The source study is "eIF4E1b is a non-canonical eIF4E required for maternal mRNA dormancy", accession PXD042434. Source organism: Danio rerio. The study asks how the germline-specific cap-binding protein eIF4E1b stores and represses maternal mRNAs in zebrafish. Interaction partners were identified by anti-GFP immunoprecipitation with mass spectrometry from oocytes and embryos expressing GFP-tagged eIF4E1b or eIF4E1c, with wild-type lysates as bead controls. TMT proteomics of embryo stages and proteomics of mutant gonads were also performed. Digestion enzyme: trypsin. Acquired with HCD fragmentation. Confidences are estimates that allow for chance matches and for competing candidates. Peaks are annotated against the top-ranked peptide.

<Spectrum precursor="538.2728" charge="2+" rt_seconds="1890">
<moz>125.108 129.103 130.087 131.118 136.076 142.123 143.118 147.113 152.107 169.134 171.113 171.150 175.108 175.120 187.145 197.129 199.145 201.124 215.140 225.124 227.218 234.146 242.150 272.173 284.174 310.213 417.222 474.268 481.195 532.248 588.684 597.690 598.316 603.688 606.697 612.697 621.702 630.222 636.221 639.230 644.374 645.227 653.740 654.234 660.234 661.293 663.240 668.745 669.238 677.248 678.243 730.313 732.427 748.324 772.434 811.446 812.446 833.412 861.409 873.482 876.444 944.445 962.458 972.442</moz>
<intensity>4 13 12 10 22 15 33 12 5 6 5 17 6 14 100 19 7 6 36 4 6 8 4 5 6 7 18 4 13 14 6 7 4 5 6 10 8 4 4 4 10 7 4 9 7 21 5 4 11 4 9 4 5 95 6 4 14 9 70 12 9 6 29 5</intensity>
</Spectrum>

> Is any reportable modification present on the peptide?
No, there is none to report.

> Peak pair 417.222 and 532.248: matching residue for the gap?
Spacing 115.026 -> aspartate (D), residue mass 115.027.

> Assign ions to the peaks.
y1 +R = 175.120 | y3 +NQ = 417.222 | y4 +D = 532.248 | y5 +E = 661.293 | y6 +S = 748.324 | y7 +L = 861.409 | y8 +T = 962.458 | b2 +LT = 215.140 | y6-H2O = 730.313 | y8-H2O = 944.445 | b2-H2O = 197.129 | b3-H2O = 310.213 | a2 = 187.145 | internal-LS = 201.124

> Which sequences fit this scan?
LTLSEDNQR - 0.99

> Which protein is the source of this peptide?
Ribosome-binding protein 1b isoform X1 (rrbp1b, A0AC58IEV4), residues 772 to 780.

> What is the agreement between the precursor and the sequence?
Error +0.5 ppm vs. calculated m/z 538.2726.

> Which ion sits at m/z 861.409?
Ion: y7. m/z: 861.409. Corresponds to the last 7 residues (LSEDNQR), charge 1+.

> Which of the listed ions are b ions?
b2.